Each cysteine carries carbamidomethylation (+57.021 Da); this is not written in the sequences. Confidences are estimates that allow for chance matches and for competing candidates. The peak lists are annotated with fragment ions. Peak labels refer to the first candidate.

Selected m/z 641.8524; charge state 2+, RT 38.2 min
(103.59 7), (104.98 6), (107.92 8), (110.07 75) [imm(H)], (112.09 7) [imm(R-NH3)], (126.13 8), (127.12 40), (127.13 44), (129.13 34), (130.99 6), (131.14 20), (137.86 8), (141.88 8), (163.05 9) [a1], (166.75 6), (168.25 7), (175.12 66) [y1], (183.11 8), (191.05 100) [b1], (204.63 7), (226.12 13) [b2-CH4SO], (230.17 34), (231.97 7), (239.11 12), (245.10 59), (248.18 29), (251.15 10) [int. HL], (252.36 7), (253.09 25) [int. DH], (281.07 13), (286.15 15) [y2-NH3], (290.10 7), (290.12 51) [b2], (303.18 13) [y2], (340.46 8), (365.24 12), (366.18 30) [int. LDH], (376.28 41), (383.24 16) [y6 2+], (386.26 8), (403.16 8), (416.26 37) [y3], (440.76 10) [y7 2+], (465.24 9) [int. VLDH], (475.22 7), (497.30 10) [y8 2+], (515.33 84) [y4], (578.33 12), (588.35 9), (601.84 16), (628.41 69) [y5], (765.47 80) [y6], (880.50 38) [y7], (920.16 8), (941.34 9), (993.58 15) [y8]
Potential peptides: {"(carb)-M(ox)VLDHLVIQR": "99%"}
Calculated mass: 1281.6863 Da
Measured neutral mass: 1281.690 Da
Order taken from the database: none

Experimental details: The biological material was derived from Homo sapiens. The sample: strain: U1810; material: lung cancer cell line cells; time: 32 h after transfection; method: TMT-10plex, HiRIEF, Q Exactive. The proteins underwent trypsin digestion. The fragmentation method was HCD.